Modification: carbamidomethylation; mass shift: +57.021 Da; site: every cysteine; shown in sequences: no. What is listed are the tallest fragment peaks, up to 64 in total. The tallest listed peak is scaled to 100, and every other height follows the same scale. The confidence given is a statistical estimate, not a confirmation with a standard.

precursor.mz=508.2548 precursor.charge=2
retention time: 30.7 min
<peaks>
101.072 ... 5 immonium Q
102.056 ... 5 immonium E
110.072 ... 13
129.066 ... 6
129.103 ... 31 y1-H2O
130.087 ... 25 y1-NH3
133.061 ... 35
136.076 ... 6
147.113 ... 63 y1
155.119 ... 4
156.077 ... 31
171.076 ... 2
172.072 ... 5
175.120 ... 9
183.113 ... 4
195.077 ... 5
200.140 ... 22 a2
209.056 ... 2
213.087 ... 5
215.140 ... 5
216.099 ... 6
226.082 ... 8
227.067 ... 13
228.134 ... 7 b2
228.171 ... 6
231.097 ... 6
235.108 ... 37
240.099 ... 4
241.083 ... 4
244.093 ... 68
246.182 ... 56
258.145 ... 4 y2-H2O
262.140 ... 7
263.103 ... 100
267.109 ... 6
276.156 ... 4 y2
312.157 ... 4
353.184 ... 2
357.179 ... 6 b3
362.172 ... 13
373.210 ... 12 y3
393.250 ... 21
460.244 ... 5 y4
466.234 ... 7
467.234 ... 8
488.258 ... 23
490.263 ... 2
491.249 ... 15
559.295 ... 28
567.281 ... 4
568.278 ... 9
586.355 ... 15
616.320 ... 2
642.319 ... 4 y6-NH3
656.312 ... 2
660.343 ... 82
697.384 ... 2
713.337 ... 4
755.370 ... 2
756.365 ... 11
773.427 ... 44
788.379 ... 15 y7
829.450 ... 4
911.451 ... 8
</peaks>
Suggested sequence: NLEQASPEK (confident)
Mods: none; Formula: C42H70N12O17; Calculated monoisotopic mass: 1014.4982 Da; Matched intensity: 21%; Cleavages seen: 6 of 8; Source protein: AT-rich interactive domain-containing protein 4A (ARID4A, A0A8V0Z0L9); Protein positions: 897-905; Observed mass: 1014.495 Da

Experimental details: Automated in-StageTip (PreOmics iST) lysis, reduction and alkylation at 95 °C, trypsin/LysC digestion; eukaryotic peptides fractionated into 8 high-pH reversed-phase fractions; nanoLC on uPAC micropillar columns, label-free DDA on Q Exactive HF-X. The protease here was trypsin. MS2 fragmentation method: HCD.